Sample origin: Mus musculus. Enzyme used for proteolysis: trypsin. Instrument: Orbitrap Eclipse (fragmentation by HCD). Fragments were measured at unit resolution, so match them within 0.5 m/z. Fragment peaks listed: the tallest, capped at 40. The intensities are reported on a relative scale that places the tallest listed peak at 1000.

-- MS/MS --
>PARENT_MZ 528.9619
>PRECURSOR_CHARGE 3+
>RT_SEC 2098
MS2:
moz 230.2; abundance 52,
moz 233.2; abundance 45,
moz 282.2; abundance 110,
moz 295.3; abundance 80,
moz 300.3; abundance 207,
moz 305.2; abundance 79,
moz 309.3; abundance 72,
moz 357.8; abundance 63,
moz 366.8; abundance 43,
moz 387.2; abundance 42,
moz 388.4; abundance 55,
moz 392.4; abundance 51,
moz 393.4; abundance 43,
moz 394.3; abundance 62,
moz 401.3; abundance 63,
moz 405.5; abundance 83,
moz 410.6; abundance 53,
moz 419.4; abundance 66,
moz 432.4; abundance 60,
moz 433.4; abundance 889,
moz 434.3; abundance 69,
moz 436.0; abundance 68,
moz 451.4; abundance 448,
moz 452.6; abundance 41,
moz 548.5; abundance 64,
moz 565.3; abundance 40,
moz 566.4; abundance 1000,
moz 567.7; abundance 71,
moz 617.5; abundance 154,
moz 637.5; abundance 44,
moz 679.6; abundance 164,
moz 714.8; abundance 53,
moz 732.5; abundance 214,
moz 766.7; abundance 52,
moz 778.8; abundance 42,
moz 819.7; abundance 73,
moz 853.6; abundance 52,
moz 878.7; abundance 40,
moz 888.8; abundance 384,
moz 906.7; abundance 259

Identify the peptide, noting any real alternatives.
[+304.2071]-QPSDSSIDK[+304.2071] (confidence 99%)

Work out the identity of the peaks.
357.8 -> b4-H2O++ | 366.8 -> b4++ | 405.5 -> a1 | 433.4 -> b1 | 434.3 -> b1 isotope | 451.4 -> y1 | 548.5 -> y2-H2O | 566.4 -> y2 | 617.5 -> b3 | 679.6 -> y3 | 732.5 -> b4 | 766.7 -> y4 | 819.7 -> b5 | 853.6 -> y5 | 906.7 -> b6

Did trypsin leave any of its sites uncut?
It has none.

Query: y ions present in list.
y1, y2, y3, y4 and y5.

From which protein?
Huntingtin (Htt, P42859), residues 618 to 626.